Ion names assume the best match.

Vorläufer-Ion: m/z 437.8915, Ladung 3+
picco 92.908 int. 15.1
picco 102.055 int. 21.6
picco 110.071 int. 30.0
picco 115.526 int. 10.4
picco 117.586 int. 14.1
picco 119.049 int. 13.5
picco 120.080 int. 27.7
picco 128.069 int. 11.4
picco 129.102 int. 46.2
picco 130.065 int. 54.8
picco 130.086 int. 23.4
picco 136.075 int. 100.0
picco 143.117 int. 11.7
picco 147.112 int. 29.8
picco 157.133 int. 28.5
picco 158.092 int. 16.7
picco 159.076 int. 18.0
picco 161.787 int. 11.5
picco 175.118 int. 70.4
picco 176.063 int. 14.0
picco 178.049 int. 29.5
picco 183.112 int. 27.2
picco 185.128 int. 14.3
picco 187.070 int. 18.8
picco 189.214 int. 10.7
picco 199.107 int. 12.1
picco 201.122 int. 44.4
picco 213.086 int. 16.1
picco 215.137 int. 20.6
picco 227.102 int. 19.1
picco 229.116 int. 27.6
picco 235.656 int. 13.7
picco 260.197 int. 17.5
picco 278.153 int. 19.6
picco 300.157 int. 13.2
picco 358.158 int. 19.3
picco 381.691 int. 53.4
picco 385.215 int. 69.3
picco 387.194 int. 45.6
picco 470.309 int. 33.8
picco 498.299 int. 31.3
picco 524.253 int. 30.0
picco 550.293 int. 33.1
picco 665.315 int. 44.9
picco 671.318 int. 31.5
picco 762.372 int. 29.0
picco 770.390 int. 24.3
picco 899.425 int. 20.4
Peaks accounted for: 102.06: imm. E, 110.07: imm. H, 120.08: imm. F, 158.09: y1-NH3, 175.12: y1, 201.12: a2, 229.12: b2, 300.16: b3, 387.19: y3, 524.25: y4, 671.32: y5, 770.39: y6, 899.43: y7
Best match: LDALEVFHPDR - 0.99
Calculated monoisotopic mass: 1310.6619 Da
Precursor error: -7.0 ppm
Cleavages seen: 8 of 10
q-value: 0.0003

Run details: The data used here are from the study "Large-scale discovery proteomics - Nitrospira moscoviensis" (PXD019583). The sample derives from Nitrospira moscoviensis. Protease: trypsin. Instrument for these spectra: Q Exactive.